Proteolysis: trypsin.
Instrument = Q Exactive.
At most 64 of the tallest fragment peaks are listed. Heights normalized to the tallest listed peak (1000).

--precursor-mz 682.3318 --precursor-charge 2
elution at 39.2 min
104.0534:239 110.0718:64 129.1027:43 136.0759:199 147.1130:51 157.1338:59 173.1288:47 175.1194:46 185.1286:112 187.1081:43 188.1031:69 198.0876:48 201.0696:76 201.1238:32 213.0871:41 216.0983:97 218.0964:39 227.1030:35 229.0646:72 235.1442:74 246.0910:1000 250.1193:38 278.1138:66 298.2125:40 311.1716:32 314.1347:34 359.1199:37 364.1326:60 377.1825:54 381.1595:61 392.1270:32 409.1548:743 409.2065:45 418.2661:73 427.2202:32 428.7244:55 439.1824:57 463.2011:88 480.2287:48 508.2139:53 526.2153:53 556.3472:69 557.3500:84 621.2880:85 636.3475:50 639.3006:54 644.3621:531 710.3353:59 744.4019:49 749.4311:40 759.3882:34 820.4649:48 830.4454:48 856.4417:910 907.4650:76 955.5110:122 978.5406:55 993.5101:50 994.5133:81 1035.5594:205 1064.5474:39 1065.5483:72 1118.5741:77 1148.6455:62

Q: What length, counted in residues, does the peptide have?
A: Peptide length = 12 residues.

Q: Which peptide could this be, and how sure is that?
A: MNYVPDPESIAK, confident

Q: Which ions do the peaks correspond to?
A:
104.0534: imm(M)
129.1027: y(1)-H2O
136.0759: imm(Y)
147.1130: y(1)
157.1338: internal IA-CO
185.1286: internal IA
201.1238: y(2)-NH3
213.0871: internal PD
218.0964: a(2)
227.1030: internal PE
229.0646: b(2)-NH3
246.0910: b(2)
250.1193: internal NY-CO
278.1138: internal NY
314.1347: internal PES
377.1825: internal NYV
381.1595: a(3)
392.1270: b(3)-NH3
409.1548: b(3)
409.2065: internal VPDP
418.2661: y(4)
427.2202: internal PESI
428.7244: y(8)²⁺
439.1824: internal PDPE
526.2153: internal PDPES
639.3006: internal PDPESI
644.3621: y(6)
759.3882: y(7)
856.4417: y(8)
955.5110: y(9)
1118.5741: y(10)

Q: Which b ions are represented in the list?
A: b2 and b3.

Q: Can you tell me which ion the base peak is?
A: The identity of the m/z 246.0910 peak is b(2): the first 2 residues (MN), charge 1+.